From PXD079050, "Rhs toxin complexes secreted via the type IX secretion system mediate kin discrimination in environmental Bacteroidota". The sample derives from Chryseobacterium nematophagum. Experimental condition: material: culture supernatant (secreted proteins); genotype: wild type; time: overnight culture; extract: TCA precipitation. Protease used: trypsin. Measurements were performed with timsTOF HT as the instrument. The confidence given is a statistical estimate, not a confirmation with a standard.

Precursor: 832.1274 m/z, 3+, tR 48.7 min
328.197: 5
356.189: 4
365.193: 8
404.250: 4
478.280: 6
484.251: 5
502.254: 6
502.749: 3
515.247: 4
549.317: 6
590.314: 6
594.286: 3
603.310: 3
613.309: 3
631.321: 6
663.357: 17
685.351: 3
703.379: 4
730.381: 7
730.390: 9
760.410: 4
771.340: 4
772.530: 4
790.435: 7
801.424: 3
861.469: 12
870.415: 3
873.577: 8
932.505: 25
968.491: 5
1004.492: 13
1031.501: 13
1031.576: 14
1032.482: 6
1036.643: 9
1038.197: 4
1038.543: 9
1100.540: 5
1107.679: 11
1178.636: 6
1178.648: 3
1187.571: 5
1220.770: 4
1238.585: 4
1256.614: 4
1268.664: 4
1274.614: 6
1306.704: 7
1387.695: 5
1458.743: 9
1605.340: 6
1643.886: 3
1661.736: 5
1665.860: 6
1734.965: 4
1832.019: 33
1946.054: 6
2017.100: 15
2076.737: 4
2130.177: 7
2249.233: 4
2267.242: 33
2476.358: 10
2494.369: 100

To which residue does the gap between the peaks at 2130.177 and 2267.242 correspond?
The separation is 137.065, consistent with histidine (H) at residue mass 137.059.

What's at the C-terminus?
Residue: lysine (K).

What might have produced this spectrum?
VQHIANPPADGSSIAYTLVKVVSK
Estimated probability: 99%

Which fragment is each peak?
prec at 2494.37; y22 at 2267.24; y18 at 1832.02; b6 at 663.36; y20 at 2017.10; y10 at 1107.68; b15 at 1458.74; y9 at 1036.64; b3 at 365.19; y8 at 873.58; y21 at 2130.18; b5 at 549.32; b4 at 478.28; y19 at 1946.05; b13 at 1274.61; b14 at 1387.70; b11 at 1100.54; b12 at 1187.57; b7 at 760.41; y7 at 772.53; b13-18 at 1256.61; y17 at 1734.97; y22-18 at 2249.23; y11 at 1220.77; b12^2 at 594.29; b14-18^2 at 685.35

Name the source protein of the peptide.
DUF4377 domain-containing protein (D1631_09480, A0A3M7TF52), residues 94 to 117; it is shared, with other genes numbering 1.

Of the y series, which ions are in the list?
y7, y8, y9, y10, y11, y17, y18, y19, y20, y21 and y22.

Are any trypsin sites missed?
The count is 1, after K20.

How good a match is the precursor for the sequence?
Taking 832.1270 as the calculated m/z, the error equals +0.5 ppm.